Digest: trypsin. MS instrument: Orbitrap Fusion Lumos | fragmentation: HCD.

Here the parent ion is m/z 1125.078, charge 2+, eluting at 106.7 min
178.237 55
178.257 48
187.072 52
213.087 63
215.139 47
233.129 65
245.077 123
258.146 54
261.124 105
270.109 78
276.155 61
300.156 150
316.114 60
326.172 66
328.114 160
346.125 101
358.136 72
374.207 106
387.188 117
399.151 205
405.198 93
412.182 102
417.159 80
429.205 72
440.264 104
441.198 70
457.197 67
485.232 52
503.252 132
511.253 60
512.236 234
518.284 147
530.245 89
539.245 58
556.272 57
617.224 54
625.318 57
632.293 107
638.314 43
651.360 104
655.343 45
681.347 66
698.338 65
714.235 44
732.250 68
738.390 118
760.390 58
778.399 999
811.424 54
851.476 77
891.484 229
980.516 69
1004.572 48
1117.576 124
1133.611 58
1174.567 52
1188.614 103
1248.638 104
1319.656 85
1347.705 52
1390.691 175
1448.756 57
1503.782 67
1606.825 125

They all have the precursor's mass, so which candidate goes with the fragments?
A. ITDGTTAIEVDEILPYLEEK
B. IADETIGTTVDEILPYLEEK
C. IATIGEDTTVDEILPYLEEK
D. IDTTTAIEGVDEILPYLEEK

Candidate B. b and y ion matches: 12 for A, 14 for B, 11 for C and 10 for D.

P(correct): 0.99
Peak annotations:
- y(2), 276.155
- y(3), 405.198
- y(4), 518.284
- y(5), 681.347
- y(6), 778.399
- y(7), 891.484
- y(8), 1004.572
- y(9), 1133.611
- y(10), 1248.638
- y(11), 1347.705
- y(12), 1448.756
- y(14), 1606.825
- b(3), 300.156
- b(5), 530.245
- y(2)-18, 258.146
- y(3)-18, 387.188
- y(6)-18, 760.390
- b(5)-18, 512.236
- b(6)-18, 625.318
- int(AD), 187.072
- int(TI), 215.139
- int(PY-28), 233.129
- int(DE), 245.077
- int(PY), 261.124
- int(ADE), 316.114
- int(DET-18), 328.114
- int(DET), 346.125
- int(LPY), 374.207
- int(PYLE), 503.252
- int(PYLEE), 632.293
Further peaks fit a co-eluting peptide: AGNDVVVIVSAPGDMTDDLIAMAHEISPNPPAR (3+, m/z 1124.89): b(4) 358.136, y(4) 440.264, b(6) 556.272, y(6) 651.360, b(7) 655.343, y(7) 738.390, y(8) 851.476, y(9) 980.516, y(10) 1117.576, y(11) 1188.614, y(12) 1319.656, y(13) 1390.691, y(14) 1503.782